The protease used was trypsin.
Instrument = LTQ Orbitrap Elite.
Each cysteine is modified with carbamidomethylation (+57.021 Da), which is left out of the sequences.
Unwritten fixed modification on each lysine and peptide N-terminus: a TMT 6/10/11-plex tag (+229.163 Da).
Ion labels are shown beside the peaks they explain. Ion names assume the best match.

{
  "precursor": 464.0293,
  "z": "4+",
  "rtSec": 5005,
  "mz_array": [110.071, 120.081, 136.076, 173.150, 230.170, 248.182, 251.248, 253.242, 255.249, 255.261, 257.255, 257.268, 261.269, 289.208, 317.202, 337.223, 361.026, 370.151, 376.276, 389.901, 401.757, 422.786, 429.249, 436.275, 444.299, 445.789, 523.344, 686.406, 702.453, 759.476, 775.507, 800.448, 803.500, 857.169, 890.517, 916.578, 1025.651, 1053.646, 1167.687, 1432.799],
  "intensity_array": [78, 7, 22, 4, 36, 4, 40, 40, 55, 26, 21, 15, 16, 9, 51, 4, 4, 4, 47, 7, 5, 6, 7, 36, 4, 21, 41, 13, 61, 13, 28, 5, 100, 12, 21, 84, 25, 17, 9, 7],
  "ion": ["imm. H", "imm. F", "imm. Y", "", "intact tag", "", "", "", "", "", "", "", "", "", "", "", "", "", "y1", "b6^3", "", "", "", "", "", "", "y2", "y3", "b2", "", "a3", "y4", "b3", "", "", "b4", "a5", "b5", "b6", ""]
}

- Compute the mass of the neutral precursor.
  With 1.00728 as the proton mass, (m/z − 1.00728) × 4 = 1852.088 Da.

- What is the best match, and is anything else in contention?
  KDTIHNYFK
Match confidence: 99%

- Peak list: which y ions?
  y1, y2, y3 and y4.